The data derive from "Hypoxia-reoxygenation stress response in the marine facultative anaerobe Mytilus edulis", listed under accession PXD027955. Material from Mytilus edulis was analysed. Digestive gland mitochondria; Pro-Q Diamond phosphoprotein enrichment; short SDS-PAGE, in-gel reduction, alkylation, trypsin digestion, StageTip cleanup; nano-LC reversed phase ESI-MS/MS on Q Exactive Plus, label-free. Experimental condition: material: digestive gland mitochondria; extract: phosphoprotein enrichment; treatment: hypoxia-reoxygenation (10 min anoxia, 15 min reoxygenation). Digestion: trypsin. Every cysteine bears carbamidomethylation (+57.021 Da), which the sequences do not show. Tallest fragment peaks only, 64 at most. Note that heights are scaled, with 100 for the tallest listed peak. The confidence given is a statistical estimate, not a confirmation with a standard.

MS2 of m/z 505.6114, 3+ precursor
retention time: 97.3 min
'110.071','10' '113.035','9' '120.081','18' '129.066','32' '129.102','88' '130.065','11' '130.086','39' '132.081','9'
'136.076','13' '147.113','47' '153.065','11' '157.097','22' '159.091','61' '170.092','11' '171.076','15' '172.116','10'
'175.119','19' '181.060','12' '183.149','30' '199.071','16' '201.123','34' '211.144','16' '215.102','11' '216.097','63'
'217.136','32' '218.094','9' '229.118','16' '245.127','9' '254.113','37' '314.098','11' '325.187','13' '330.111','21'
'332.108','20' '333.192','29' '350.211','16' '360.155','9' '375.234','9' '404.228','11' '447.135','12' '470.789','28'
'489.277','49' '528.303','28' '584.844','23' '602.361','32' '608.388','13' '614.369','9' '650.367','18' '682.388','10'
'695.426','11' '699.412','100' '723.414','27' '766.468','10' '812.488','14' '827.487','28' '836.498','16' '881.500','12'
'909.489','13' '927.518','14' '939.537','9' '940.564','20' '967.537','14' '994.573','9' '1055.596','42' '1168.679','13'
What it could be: {"TNMLDLGRPIAWK": "99%"}
PTMs: none
Formula: C68H111N19O18S
Calculated mass: 1513.8075 Da
Share of listed intensity explained: 42%
Taxon: Mytilus edulis
Neutral mass: 1513.812 Da
Residues whose order the peaks leave open: T1-N2, G7-R8, P9-I10
Ion assignments: y1-H2O (129.102) | y1-NH3 (130.086) | y1 (147.113) | W immonium (159.091) | b2-NH3 (199.071) | b2 (216.097) | b3-NH3 (330.111) | y2 (333.192) | int(MLD) (360.155) | y3 (404.228) | y8 2+ (470.789) | y9 2+ (528.303) | y10 2+ (584.844) | y5 (614.369) | y11 2+ (650.367) | y7 (827.487) | y8 (940.564) | y9 (1055.596) | y10 (1168.679)